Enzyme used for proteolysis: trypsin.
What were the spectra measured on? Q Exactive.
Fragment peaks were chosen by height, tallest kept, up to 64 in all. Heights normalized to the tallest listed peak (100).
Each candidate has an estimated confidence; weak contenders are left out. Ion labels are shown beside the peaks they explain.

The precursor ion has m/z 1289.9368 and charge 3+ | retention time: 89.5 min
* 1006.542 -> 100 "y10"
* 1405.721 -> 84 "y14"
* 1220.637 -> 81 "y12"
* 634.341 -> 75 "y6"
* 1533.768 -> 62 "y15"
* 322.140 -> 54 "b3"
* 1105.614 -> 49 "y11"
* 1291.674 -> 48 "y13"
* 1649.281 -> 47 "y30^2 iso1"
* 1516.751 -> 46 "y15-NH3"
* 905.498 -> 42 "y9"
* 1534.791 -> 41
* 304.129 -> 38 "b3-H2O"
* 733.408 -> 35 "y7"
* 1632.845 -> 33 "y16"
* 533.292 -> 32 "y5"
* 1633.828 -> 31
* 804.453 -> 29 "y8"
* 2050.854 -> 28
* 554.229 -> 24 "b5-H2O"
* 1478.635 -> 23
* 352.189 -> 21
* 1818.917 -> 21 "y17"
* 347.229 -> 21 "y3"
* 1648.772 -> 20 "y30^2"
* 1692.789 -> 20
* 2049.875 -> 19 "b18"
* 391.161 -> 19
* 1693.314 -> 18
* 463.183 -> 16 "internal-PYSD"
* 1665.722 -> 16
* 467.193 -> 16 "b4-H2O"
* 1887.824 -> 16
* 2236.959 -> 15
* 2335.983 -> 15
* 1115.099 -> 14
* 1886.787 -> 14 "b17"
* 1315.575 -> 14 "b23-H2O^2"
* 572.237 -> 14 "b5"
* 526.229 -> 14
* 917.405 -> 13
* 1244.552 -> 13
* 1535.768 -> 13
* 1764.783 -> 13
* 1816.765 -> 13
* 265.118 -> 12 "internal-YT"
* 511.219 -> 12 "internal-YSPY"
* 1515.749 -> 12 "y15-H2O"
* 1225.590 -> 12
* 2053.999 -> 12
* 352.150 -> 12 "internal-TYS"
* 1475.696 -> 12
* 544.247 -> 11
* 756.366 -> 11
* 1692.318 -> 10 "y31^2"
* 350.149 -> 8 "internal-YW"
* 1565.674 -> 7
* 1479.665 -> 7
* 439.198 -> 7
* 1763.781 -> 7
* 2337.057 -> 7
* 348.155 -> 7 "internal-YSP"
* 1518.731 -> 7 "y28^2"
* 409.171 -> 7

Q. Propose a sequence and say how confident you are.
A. GYTYSPYSDVSTHLEDAYWVQNADVTTAVTGESLK
Match confidence: 99%

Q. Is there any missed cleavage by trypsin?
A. Missed cleavages: none.

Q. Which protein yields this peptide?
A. Peptidase, M16 (Pitrilysin) family (MXAN_1624, Q1DBU7), residues 331 to 365.